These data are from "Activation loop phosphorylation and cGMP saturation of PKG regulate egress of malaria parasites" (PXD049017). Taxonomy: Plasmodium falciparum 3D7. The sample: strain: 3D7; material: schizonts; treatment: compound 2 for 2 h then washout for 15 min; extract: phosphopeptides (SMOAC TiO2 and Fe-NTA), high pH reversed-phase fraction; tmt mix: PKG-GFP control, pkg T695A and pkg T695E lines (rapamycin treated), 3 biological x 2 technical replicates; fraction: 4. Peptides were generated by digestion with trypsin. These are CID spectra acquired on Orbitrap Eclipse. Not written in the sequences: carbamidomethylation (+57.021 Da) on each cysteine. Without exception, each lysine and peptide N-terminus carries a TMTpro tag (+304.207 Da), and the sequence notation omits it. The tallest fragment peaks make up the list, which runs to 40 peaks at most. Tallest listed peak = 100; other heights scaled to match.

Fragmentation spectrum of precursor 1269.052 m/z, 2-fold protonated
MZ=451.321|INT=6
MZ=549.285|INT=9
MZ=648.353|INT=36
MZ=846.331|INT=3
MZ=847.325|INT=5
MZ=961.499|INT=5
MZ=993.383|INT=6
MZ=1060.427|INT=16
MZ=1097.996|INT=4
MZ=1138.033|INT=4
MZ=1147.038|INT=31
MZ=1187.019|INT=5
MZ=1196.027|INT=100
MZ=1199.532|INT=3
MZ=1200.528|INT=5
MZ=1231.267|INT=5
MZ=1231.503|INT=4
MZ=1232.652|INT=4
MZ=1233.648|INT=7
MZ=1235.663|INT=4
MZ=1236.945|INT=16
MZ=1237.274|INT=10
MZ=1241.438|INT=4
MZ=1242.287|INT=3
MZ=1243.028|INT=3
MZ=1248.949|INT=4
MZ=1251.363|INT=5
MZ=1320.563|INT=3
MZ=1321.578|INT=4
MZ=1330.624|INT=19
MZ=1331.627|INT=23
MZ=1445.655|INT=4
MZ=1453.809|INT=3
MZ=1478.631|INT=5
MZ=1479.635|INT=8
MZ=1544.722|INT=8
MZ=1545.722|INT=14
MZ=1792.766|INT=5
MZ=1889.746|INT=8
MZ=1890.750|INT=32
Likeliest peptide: EDVPS[Phospho]FSAIDVDDECINVE, fairly confident
Chemical formula: C98[13C]7H163N22[15N]2O44PS
Bond coverage: 7 of 18
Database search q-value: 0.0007
Precursor neutral mass: 2536.089 Da
Peak annotations:
MZ=451.321|INT=6 n/a
MZ=549.285|INT=9 b2
MZ=648.353|INT=36 b3
MZ=846.331|INT=3 n/a
MZ=847.325|INT=5 n/a
MZ=961.499|INT=5 b6-H3PO4
MZ=993.383|INT=6 y8
MZ=1060.427|INT=16 n/a
MZ=1097.996|INT=4 n/a
MZ=1138.033|INT=4 n/a
MZ=1147.038|INT=31 n/a
MZ=1187.019|INT=5 n/a
MZ=1196.027|INT=100 n/a
MZ=1199.532|INT=3 b8-H2O
MZ=1200.528|INT=5 b8-H2O iso1
MZ=1231.267|INT=5 n/a
MZ=1231.503|INT=4 n/a
MZ=1232.652|INT=4 b9-H3PO4
MZ=1233.648|INT=7 n/a
MZ=1235.663|INT=4 n/a
MZ=1236.945|INT=16 n/a
MZ=1237.274|INT=10 n/a
MZ=1241.438|INT=4 n/a
MZ=1242.287|INT=3 n/a
MZ=1243.028|INT=3 n/a
MZ=1248.949|INT=4 n/a
MZ=1251.363|INT=5 n/a
MZ=1320.563|INT=3 y11
MZ=1321.578|INT=4 n/a
MZ=1330.624|INT=19 b9
MZ=1331.627|INT=23 b9 iso1
MZ=1445.655|INT=4 b10
MZ=1453.809|INT=3 n/a
MZ=1478.631|INT=5 y13
MZ=1479.635|INT=8 y13 iso1
MZ=1544.722|INT=8 b11
MZ=1545.722|INT=14 b11 iso1
MZ=1792.766|INT=5 n/a
MZ=1889.746|INT=8 y16
MZ=1890.750|INT=32 n/a